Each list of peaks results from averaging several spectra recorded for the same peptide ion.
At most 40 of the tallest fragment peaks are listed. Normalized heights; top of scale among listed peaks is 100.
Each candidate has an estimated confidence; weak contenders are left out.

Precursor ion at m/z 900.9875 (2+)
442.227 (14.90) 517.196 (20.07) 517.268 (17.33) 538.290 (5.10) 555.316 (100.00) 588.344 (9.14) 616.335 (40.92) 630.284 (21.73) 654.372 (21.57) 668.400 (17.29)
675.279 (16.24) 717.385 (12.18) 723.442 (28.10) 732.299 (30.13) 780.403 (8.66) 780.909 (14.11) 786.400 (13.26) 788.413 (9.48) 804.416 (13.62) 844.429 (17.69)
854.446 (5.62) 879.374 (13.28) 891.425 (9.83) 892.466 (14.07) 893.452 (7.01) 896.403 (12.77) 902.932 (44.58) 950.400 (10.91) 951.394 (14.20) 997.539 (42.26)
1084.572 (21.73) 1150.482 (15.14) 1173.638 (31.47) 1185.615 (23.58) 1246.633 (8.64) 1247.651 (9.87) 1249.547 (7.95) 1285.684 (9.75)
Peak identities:
- 555.32: y5
- 668.40: y6 +L
- 997.54: y9 +PTM
- 1084.57: y10 +S
- 1185.62: y11 +T
- 780.40: y15++
- 844.43: y16++ +Q
- 517.27: b5
- 616.34: b6 +V
- 717.39: b7 +T
- 804.42: b8 +S
- 1246.63: b12
- 538.29: y5-NH3
- 442.23: y8-NH3++
- 786.40: b8-H2O
- 588.34: a6
- 892.47: precursor-NH3++
- 780.91: y15++ isotope
- 1247.65: b12 isotope
Call: IQFGAVTSPTMLPPVSR
Reliability: 0.99
Modified residues: none | Intensity explained: 55% | Stretches of unproven order: F3-A5, P9-M11, P13-R17

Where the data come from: organism=Zea mays. Acquired with CID fragmentation.